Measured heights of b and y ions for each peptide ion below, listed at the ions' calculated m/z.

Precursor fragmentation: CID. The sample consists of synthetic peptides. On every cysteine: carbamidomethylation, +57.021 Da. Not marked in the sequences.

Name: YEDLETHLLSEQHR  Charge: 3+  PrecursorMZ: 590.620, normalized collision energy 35
<pre>
293.113/0.17 [b2]
328.659/0.01 [y5²⁺]
408.140/0.07 [b3]
440.236/0.03 [y3]
441.743/0.01 [y7²⁺]
501.232/0.03 [b8²⁺]
510.273/0.03 [y8²⁺]
521.224/0.01 [b4]
557.774/0.03 [b9²⁺]
560.797/0.08 [y9²⁺]
569.279/0.03 [y4]
625.318/0.10 [y10²⁺]
656.311/0.13 [y5]
681.860/0.23 [y11²⁺]
739.373/1.00 [y12²⁺]
769.395/0.07 [y6]
798.370/0.03 [b13²⁺]
803.895/0.30 [y13²⁺]
882.479/0.03 [y7]
1001.457/0.01 [b8]
</pre>

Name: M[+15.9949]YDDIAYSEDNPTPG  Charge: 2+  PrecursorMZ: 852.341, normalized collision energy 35
<pre>
371.193/0.02 [y4]
426.133/0.02 [b3]
485.235/0.02 [y5]
541.160/0.05 [b4]
600.262/0.03 [y6]
654.244/0.19 [b5]
725.281/0.21 [b6]
729.305/0.18 [y7]
816.337/1.00 [y8]
888.344/0.75 [b7]
975.376/0.16 [b8]
979.400/0.26 [y9]
1050.438/0.27 [y10]
1104.419/0.07 [b9]
1163.521/0.02 [y11]
1219.446/0.04 [b10]
1333.489/0.07 [b11]
1531.589/0.36 [b13]
</pre>

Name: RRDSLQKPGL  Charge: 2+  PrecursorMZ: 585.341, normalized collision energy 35
<pre>
271.668/0.02 [y5²⁺]
286.176/0.33 [y3]
313.210/0.15 [b2]
314.680/0.06 [b5²⁺]
378.709/0.07 [b6²⁺]
414.271/0.15 [y4]
428.236/0.18 [b3]
429.240/0.03 [y8²⁺]
442.757/1.00 [b7²⁺]
491.283/0.05 [b8²⁺]
507.291/0.06 [y9²⁺]
515.268/0.02 [b4]
519.794/0.42 [b9²⁺]
542.330/0.11 [y5]
628.353/0.04 [b5]
655.414/0.02 [y6]
742.446/0.39 [y7]
756.411/0.11 [b6]
857.473/0.07 [y8]
884.506/0.11 [b7]
1013.574/0.02 [y9]
</pre>

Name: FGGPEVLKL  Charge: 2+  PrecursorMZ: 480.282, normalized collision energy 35
<pre>
205.097/0.20 [b2]
260.197/0.66 [y2]
262.119/0.10 [b3]
349.726/0.17 [y6²⁺]
359.171/0.04 [b4]
373.281/0.34 [y3]
378.237/0.24 [y7²⁺]
406.747/0.10 [y8²⁺]
414.734/0.39 [b8²⁺]
472.349/0.15 [y4]
488.214/0.05 [b5]
587.282/0.30 [b6]
601.392/0.06 [y5]
698.445/0.22 [y6]
700.366/1.00 [b7]
755.466/0.42 [y7]
812.488/0.21 [y8]
828.461/0.42 [b8]
</pre>

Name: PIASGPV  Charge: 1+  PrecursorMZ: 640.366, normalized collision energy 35
<pre>
211.144/0.20 [b2]
215.139/0.43 [y2]
272.160/0.32 [y3]
282.181/0.39 [b3]
359.193/0.30 [y4]
369.213/0.62 [b4]
426.235/1.00 [b5]
430.230/0.76 [y5]
523.287/0.32 [b6]
543.314/0.09 [y6]
</pre>

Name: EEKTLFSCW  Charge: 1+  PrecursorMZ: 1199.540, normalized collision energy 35
<pre>
365.128/0.10 [y2]
387.187/0.06 [b3]
452.160/0.25 [y3]
488.235/0.13 [b4]
599.228/0.30 [y4]
601.319/0.29 [b5]
712.312/0.55 [y5]
748.388/0.71 [b6]
813.360/0.33 [y6]
835.420/0.37 [b7]
941.455/1.00 [y7]
995.450/0.85 [b8]
1070.498/0.35 [y8]
</pre>

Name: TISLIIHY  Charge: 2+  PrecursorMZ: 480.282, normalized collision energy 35
<pre>
182.081/0.06 [y1]
215.139/0.27 [b2]
302.171/0.03 [b3]
319.140/0.03 [y2]
389.745/0.10 [b7²⁺]
415.255/0.02 [b4]
432.224/0.07 [y3]
528.339/0.03 [b5]
545.308/0.08 [y4]
641.423/0.01 [b6]
658.392/0.04 [y5]
745.424/1.00 [y6]
778.482/0.08 [b7]
</pre>

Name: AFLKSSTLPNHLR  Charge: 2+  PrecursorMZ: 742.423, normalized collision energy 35
<pre>
219.113/0.04 [b2]
288.203/0.05 [y2]
332.197/0.07 [b3]
368.205/0.01 [b7²⁺]
425.262/0.04 [y3]
460.292/0.05 [b4]
469.264/0.02 [y8²⁺]
512.780/0.04 [y9²⁺]
530.295/0.02 [b10²⁺]
539.305/0.03 [y4]
547.324/0.12 [b5]
576.828/0.34 [y10²⁺]
598.825/0.05 [b11²⁺]
633.370/0.21 [y11²⁺]
634.356/0.10 [b6]
636.358/1.00 [y5]
655.367/0.07 [b12²⁺]
706.904/0.10 [y12²⁺]
735.404/0.09 [b7]
749.442/0.13 [y6]
848.488/0.29 [b8]
850.489/0.24 [y7]
937.521/0.40 [y8]
945.540/0.03 [b9]
1024.553/0.99 [y9]
1059.583/0.01 [b10]
1152.648/0.14 [y10]
1196.642/0.03 [b11]
1265.732/0.02 [y11]
1309.726/0.11 [b12]
</pre>

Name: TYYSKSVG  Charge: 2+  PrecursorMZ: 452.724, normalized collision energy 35
<pre>
265.118/0.36 [b2]
390.235/0.02 [y4]
402.200/0.02 [y7²⁺]
415.208/0.07 [b7²⁺]
428.182/0.05 [b3]
477.267/0.10 [y5]
640.330/1.00 [y6]
730.341/0.01 [b6]
</pre>

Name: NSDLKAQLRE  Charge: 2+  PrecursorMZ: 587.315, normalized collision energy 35
<pre>
202.082/0.19 [b2]
279.648/0.07 [b5²⁺]
304.162/0.12 [y2]
308.674/0.02 [y5²⁺]
317.109/0.28 [b3]
372.722/0.16 [y6²⁺]
379.196/0.02 [b7²⁺]
417.246/0.14 [y3]
429.264/0.44 [y7²⁺]
430.193/0.33 [b4]
435.738/0.09 [b8²⁺]
486.777/0.40 [y8²⁺]
513.788/0.42 [b9²⁺]
530.293/0.58 [y9²⁺]
545.304/0.44 [y4]
558.288/0.09 [b5]
616.341/1.00 [y5]
629.325/0.09 [b6]
744.436/0.58 [y6]
757.384/0.07 [b7]
857.520/0.26 [y7]
870.468/0.07 [b8]
972.547/0.09 [y8]
1026.569/0.09 [b9]
</pre>